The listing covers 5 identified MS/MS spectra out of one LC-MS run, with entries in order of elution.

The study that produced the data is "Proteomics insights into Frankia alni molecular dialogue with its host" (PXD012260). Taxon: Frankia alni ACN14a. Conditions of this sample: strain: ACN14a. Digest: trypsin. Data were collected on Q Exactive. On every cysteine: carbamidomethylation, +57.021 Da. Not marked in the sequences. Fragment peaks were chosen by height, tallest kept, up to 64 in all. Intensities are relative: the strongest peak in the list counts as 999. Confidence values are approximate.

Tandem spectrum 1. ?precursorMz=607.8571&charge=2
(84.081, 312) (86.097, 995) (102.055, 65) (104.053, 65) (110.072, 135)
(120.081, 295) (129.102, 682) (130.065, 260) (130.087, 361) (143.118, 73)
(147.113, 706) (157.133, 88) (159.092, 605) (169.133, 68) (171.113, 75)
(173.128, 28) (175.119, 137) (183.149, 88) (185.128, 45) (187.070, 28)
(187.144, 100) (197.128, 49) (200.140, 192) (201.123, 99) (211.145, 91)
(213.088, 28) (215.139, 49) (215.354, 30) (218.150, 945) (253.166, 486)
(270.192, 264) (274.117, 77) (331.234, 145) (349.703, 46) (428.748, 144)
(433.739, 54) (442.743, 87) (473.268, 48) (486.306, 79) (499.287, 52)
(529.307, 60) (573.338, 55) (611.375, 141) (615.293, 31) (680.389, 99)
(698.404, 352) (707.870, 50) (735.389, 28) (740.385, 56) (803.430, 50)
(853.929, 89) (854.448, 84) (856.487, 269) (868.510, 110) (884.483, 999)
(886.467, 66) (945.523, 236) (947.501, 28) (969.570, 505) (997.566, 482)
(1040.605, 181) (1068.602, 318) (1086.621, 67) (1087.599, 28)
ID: LRPLMSWIAK
P(correct): 99%
Mass error: -0.7 ppm | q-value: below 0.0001 | Neutral mass: 1213.700 Da
Peak labels:
(84.081, 312)(imm(K-NH3)) (86.097, 995)(imm(L/I)) (102.055, 65)(n/a) (104.053, 65)(imm(M)) (110.072, 135)(n/a)
(120.081, 295)(n/a) (129.102, 682)(y1-H2O) (130.065, 260)(n/a) (130.087, 361)(y1-NH3) (143.118, 73)(n/a)
(147.113, 706)(y1) (157.133, 88)(internal-IA-CO) (159.092, 605)(imm(W)) (169.133, 68)(n/a) (171.113, 75)(n/a)
(173.128, 28)(n/a) (175.119, 137)(n/a) (183.149, 88)(internal-PL-CO) (185.128, 45)(internal-IA) (187.070, 28)(n/a)
(187.144, 100)(n/a) (197.128, 49)(n/a) (200.140, 192)(y2-H2O) (201.123, 99)(y2-NH3) (211.145, 91)(internal-PL)
(213.088, 28)(n/a) (215.139, 49)(n/a) (215.354, 30)(n/a) (218.150, 945)(y2) (253.166, 486)(b2-NH3)
(270.192, 264)(b2) (274.117, 77)(internal-SW) (331.234, 145)(y3) (349.703, 46)(b6^2) (428.748, 144)(n/a)
(433.739, 54)(b7-H2O^2) (442.743, 87)(b7^2) (473.268, 48)(y8^2) (486.306, 79)(n/a) (499.287, 52)(b8^2)
(529.307, 60)(n/a) (573.338, 55)(n/a) (611.375, 141)(b5) (615.293, 31)(internal-PLMSW) (680.389, 99)(b6-H2O)
(698.404, 352)(b6) (707.870, 50)(n/a) (735.389, 28)(y6) (740.385, 56)(n/a) (803.430, 50)(n/a)
(853.929, 89)(n/a) (854.448, 84)(n/a) (856.487, 269)(a7) (868.510, 110)(n/a) (884.483, 999)(b7)
(886.467, 66)(n/a) (945.523, 236)(y8) (947.501, 28)(n/a) (969.570, 505)(a8) (997.566, 482)(b8)
(1040.605, 181)(a9) (1068.602, 318)(b9) (1086.621, 67)(n/a) (1087.599, 28)(n/a)

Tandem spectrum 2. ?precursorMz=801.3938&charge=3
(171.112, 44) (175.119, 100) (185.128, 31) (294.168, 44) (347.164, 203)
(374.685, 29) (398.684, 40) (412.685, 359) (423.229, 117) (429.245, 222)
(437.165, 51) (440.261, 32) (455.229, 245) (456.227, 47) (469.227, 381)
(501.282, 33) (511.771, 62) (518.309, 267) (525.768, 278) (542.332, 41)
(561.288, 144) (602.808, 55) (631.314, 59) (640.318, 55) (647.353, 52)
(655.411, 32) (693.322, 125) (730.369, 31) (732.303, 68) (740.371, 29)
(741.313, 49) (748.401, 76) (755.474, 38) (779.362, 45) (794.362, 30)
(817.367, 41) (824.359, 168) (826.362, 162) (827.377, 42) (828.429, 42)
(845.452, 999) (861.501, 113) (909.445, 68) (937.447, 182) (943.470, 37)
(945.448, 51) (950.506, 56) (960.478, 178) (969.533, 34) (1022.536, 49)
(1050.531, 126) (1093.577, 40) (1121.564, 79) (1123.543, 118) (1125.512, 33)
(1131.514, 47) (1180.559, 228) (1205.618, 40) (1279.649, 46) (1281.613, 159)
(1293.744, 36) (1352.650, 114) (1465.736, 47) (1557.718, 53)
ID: HRHFDMILATGYDPTEPVFR
P(correct): 99%
Mass error: -1.7 ppm | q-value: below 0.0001 | Neutral mass: 2401.160 Da
Peak labels:
(171.112, 44)(n/a) (175.119, 100)(y1) (185.128, 31)(internal-LA) (294.168, 44)(b2) (347.164, 203)(b5^2)
(374.685, 29)(n/a) (398.684, 40)(n/a) (412.685, 359)(b6^2) (423.229, 117)(y7^2) (429.245, 222)(n/a)
(437.165, 51)(internal-TGYD) (440.261, 32)(n/a) (455.229, 245)(n/a) (456.227, 47)(n/a) (469.227, 381)(b7^2)
(501.282, 33)(y4-NH3) (511.771, 62)(n/a) (518.309, 267)(y4) (525.768, 278)(b8^2) (542.332, 41)(n/a)
(561.288, 144)(b9^2) (602.808, 55)(b10-H2O^2) (631.314, 59)(b11-H2O^2) (640.318, 55)(b11^2) (647.353, 52)(y5)
(655.411, 32)(n/a) (693.322, 125)(b5) (730.369, 31)(n/a) (732.303, 68)(n/a) (740.371, 29)(n/a)
(741.313, 49)(n/a) (748.401, 76)(y6) (755.474, 38)(n/a) (779.362, 45)(b13^2) (794.362, 30)(n/a)
(817.367, 41)(n/a) (824.359, 168)(b6) (826.362, 162)(n/a) (827.377, 42)(n/a) (828.429, 42)(y7-NH3)
(845.452, 999)(y7) (861.501, 113)(n/a) (909.445, 68)(n/a) (937.447, 182)(b7) (943.470, 37)(n/a)
(945.448, 51)(n/a) (950.506, 56)(n/a) (960.478, 178)(y8) (969.533, 34)(n/a) (1022.536, 49)(a8)
(1050.531, 126)(b8) (1093.577, 40)(a9) (1121.564, 79)(b9) (1123.543, 118)(y9) (1125.512, 33)(n/a)
(1131.514, 47)(n/a) (1180.559, 228)(y10) (1205.618, 40)(n/a) (1279.649, 46)(b11) (1281.613, 159)(y11)
(1293.744, 36)(n/a) (1352.650, 114)(y12) (1465.736, 47)(y13) (1557.718, 53)(b13)

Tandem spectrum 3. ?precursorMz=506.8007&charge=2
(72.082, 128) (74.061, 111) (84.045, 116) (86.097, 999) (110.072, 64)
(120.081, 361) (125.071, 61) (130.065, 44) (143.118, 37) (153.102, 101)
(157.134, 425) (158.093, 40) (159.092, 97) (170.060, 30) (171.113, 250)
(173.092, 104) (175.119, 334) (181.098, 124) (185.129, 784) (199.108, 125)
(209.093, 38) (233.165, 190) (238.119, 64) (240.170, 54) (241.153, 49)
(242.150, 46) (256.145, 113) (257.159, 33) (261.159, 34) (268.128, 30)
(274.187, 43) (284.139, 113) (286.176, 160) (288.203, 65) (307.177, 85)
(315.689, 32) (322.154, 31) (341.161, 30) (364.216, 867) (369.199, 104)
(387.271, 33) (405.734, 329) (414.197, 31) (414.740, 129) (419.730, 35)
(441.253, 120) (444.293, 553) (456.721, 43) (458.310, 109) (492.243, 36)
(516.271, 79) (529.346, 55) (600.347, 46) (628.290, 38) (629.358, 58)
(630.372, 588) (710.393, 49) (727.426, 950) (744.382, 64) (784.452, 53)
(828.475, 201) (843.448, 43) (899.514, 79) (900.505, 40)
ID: LATPWGLVR
P(correct): 99%
Mass error: +0.3 ppm | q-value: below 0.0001 | Neutral mass: 1011.587 Da
Peak labels:
(72.082, 128)(imm(V)) (74.061, 111)(imm(T)) (84.045, 116)(n/a) (86.097, 999)(imm(L/I)) (110.072, 64)(n/a)
(120.081, 361)(n/a) (125.071, 61)(n/a) (130.065, 44)(n/a) (143.118, 37)(internal-GL-CO) (153.102, 101)(n/a)
(157.134, 425)(a2) (158.093, 40)(y1-NH3) (159.092, 97)(imm(W)) (170.060, 30)(n/a) (171.113, 250)(internal-GL)
(173.092, 104)(internal-AT) (175.119, 334)(y1) (181.098, 124)(internal-TP-H2O) (185.129, 784)(b2) (199.108, 125)(internal-TP)
(209.093, 38)(n/a) (233.165, 190)(n/a) (238.119, 64)(n/a) (240.170, 54)(n/a) (241.153, 49)(n/a)
(242.150, 46)(n/a) (256.145, 113)(internal-PW-CO) (257.159, 33)(y2-NH3) (261.159, 34)(n/a) (268.128, 30)(n/a)
(274.187, 43)(y2) (284.139, 113)(internal-PW) (286.176, 160)(b3) (288.203, 65)(n/a) (307.177, 85)(y5-NH3^2)
(315.689, 32)(y5^2) (322.154, 31)(n/a) (341.161, 30)(internal-PWG) (364.216, 867)(y6^2) (369.199, 104)(n/a)
(387.271, 33)(y3) (405.734, 329)(y7-H2O^2) (414.197, 31)(n/a) (414.740, 129)(y7^2) (419.730, 35)(n/a)
(441.253, 120)(y8-H2O^2) (444.293, 553)(y4) (456.721, 43)(n/a) (458.310, 109)(n/a) (492.243, 36)(n/a)
(516.271, 79)(n/a) (529.346, 55)(n/a) (600.347, 46)(n/a) (628.290, 38)(n/a) (629.358, 58)(n/a)
(630.372, 588)(y5) (710.393, 49)(y6-NH3) (727.426, 950)(y6) (744.382, 64)(n/a) (784.452, 53)(n/a)
(828.475, 201)(y7) (843.448, 43)(n/a) (899.514, 79)(y8) (900.505, 40)(n/a)
Probable co-eluting peptide: LFPTSGAVDLFGHR/3 at m/z 506.27, with 261.159 b2 | 369.199 y3 | 516.271 y4 | 744.382 y6 | 843.448 y7

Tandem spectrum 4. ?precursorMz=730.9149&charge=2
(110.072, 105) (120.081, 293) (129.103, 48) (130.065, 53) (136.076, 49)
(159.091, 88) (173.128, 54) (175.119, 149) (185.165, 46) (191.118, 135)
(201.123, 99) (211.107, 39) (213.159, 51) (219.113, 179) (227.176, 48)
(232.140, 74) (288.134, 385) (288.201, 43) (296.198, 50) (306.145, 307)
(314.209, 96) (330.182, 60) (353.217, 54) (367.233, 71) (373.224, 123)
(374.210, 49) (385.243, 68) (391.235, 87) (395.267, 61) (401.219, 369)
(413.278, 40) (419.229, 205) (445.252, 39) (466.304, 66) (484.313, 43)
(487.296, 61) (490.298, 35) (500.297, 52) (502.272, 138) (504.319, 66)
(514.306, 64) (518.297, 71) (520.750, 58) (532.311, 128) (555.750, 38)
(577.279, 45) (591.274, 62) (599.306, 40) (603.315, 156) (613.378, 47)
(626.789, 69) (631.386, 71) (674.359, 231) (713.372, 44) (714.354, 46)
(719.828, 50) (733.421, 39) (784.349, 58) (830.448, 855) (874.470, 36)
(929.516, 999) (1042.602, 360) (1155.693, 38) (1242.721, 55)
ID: AFSLIVVGATGNVGR
P(correct): 99%
Mass error: +0.4 ppm | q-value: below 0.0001 | Neutral mass: 1459.815 Da
Peak labels:
(110.072, 105)(n/a) (120.081, 293)(imm(F)) (129.103, 48)(n/a) (130.065, 53)(n/a) (136.076, 49)(n/a)
(159.091, 88)(n/a) (173.128, 54)(internal-SL-CO) (175.119, 149)(y1) (185.165, 46)(internal-IV-CO) (191.118, 135)(a2)
(201.123, 99)(internal-SL) (211.107, 39)(n/a) (213.159, 51)(internal-IV) (219.113, 179)(b2) (227.176, 48)(internal-LI)
(232.140, 74)(y2) (288.134, 385)(b3-H2O) (288.201, 43)(n/a) (296.198, 50)(internal-SLI-H2O) (306.145, 307)(b3)
(314.209, 96)(internal-SLI) (330.182, 60)(n/a) (353.217, 54)(n/a) (367.233, 71)(n/a) (373.224, 123)(n/a)
(374.210, 49)(n/a) (385.243, 68)(n/a) (391.235, 87)(a4) (395.267, 61)(n/a) (401.219, 369)(b4-H2O)
(413.278, 40)(internal-SLIV) (419.229, 205)(b4) (445.252, 39)(y4) (466.304, 66)(n/a) (484.313, 43)(n/a)
(487.296, 61)(n/a) (490.298, 35)(n/a) (500.297, 52)(n/a) (502.272, 138)(y5) (504.319, 66)(a5)
(514.306, 64)(b5-H2O) (518.297, 71)(n/a) (520.750, 58)(n/a) (532.311, 128)(b5) (555.750, 38)(n/a)
(577.279, 45)(n/a) (591.274, 62)(n/a) (599.306, 40)(n/a) (603.315, 156)(y6) (613.378, 47)(n/a)
(626.789, 69)(n/a) (631.386, 71)(b6) (674.359, 231)(y7) (713.372, 44)(y8-H2O) (714.354, 46)(y8-NH3)
(719.828, 50)(n/a) (733.421, 39)(n/a) (784.349, 58)(n/a) (830.448, 855)(y9) (874.470, 36)(n/a)
(929.516, 999)(y10) (1042.602, 360)(y11) (1155.693, 38)(y12) (1242.721, 55)(y13)

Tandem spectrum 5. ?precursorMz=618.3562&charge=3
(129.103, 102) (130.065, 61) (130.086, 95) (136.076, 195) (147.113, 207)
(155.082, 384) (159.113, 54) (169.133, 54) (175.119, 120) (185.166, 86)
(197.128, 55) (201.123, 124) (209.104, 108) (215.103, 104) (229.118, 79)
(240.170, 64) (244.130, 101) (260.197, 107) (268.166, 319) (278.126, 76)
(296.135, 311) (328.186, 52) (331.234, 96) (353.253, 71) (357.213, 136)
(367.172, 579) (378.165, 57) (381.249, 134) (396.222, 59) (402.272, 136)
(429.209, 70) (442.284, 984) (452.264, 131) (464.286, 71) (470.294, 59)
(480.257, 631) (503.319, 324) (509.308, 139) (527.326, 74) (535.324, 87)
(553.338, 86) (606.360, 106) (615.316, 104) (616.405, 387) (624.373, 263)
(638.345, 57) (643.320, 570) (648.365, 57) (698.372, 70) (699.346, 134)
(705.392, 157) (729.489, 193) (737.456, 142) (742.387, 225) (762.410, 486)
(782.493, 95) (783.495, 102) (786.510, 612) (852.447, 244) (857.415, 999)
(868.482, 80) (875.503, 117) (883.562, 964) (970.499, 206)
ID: SAHALYVDLPGLLTAAIK
P(correct): 99%
Mass error: +0.5 ppm | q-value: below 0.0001 | Neutral mass: 1852.047 Da
Peak labels:
(129.103, 102)(y1-H2O) (130.065, 61)(n/a) (130.086, 95)(y1-NH3) (136.076, 195)(imm(Y)) (147.113, 207)(y1)
(155.082, 384)(internal-PG) (159.113, 54)(n/a) (169.133, 54)(n/a) (175.119, 120)(n/a) (185.166, 86)(n/a)
(197.128, 55)(n/a) (201.123, 124)(internal-DL-CO) (209.104, 108)(internal-AH) (215.103, 104)(internal-VD) (229.118, 79)(internal-DL)
(240.170, 64)(n/a) (244.130, 101)(internal-TAA) (260.197, 107)(y2) (268.166, 319)(internal-LPG) (278.126, 76)(b3-H2O)
(296.135, 311)(b3) (328.186, 52)(internal-VDL) (331.234, 96)(y3) (353.253, 71)(n/a) (357.213, 136)(internal-LTAA)
(367.172, 579)(b4) (378.165, 57)(internal-YVD) (381.249, 134)(internal-LPGL) (396.222, 59)(n/a) (402.272, 136)(y4)
(429.209, 70)(b8^2) (442.284, 984)(y9^2) (452.264, 131)(a5) (464.286, 71)(n/a) (470.294, 59)(n/a)
(480.257, 631)(b5) (503.319, 324)(y5) (509.308, 139)(n/a) (527.326, 74)(n/a) (535.324, 87)(n/a)
(553.338, 86)(internal-PGLLTA) (606.360, 106)(n/a) (615.316, 104)(n/a) (616.405, 387)(y6) (624.373, 263)(n/a)
(638.345, 57)(n/a) (643.320, 570)(b6) (648.365, 57)(n/a) (698.372, 70)(n/a) (699.346, 134)(n/a)
(705.392, 157)(n/a) (729.489, 193)(y7) (737.456, 142)(n/a) (742.387, 225)(b7) (762.410, 486)(n/a)
(782.493, 95)(n/a) (783.495, 102)(n/a) (786.510, 612)(y8) (852.447, 244)(n/a) (857.415, 999)(b8)
(868.482, 80)(n/a) (875.503, 117)(n/a) (883.562, 964)(y9) (970.499, 206)(b9)
Probable co-eluting peptide: IVNEELVAILGGGTTTLR/3 at m/z 619.35, with 175.119 y1 | 648.365 y6 | 698.372 b6 | 705.392 y7 | 762.410 y8 | 868.482 b8